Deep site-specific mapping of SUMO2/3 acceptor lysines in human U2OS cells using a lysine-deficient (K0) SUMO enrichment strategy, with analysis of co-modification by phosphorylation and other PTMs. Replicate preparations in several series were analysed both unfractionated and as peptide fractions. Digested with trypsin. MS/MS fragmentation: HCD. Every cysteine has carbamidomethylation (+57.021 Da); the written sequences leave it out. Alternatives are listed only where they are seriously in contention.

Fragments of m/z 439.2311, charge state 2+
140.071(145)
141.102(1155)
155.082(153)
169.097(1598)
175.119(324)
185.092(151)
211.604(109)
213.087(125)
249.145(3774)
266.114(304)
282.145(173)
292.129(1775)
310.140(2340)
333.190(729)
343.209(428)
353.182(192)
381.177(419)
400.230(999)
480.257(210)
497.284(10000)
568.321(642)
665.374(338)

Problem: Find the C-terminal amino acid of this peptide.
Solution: It is arginine (R).

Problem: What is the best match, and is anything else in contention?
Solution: [Gln->pyro-Glu]-QTPAPGPAR - 99%

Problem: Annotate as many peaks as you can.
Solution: internal-PA-CO = 141.102, internal-PG = 155.082, internal-PA = 169.097, y1 = 175.119, a2 = 185.092, b2 = 213.087, y5++ = 249.145, a3 = 282.145, b3-H2O = 292.129, b3 = 310.140, y7++ = 333.190, y3 = 343.209, a4 = 353.182, b4 = 381.177, y4 = 400.230, y5-NH3 = 480.257, y5 = 497.284, y6 = 568.321, y7 = 665.374

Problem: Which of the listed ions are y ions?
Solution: y1, y3, y4, y5, y6 and y7.

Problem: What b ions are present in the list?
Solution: b2, b3 and b4.

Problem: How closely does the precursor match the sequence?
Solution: The calculated m/z comes out at 439.2300, for an error of +2.6 ppm.